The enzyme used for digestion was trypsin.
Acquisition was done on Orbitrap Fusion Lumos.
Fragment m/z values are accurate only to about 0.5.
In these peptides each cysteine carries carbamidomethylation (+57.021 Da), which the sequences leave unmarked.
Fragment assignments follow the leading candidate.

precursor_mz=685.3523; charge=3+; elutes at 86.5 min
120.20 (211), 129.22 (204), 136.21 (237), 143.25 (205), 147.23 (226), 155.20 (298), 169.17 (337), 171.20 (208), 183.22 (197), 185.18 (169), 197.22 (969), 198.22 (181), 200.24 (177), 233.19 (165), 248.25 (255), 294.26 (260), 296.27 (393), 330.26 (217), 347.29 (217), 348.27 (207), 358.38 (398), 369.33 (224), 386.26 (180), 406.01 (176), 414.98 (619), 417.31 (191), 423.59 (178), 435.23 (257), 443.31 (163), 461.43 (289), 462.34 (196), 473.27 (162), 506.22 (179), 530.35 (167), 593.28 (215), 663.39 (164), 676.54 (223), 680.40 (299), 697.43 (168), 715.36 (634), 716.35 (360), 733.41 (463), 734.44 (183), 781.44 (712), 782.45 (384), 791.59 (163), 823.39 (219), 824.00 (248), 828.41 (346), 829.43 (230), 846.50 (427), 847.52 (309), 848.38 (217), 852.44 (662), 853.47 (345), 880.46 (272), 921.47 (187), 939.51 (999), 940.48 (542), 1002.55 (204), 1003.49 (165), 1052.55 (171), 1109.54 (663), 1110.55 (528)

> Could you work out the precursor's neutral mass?
It comes to 2053.035 Da, via (m/z − 1.00728) × 3.

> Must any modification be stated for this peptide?
Yes. The peptide carries the following: dioxidation on W15.

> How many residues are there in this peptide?
It has 19 residues.

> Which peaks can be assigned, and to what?
147.23: y1; 248.25: y2; 347.29: y3; 462.34: y4; 680.40: y5; 781.44: y6; 852.44: y7; 939.51: y8; 1052.55: y9; 1109.54: y10; 200.24: b2; 386.26: b4; 733.41: b7; 846.50: b8; 473.27: b9 2+; 1002.55: b10; 330.26: y3-NH3; 663.39: y5-NH3; 921.47: y8-H2O; 715.36: b7-H2O; 136.21: imm Y; 716.35: b7-H2O iso1; 734.44: b7 iso1; 782.45: y6 iso1; 853.47: y7 iso1; 940.48: y8 iso1; 1003.49: b10 iso1; 1110.55: y10 iso1

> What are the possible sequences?
1) QAVSPYSIVGLSATW(+31.99)DVTK, 90%

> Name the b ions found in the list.
b2, b4, b7, b8, b9 and b10.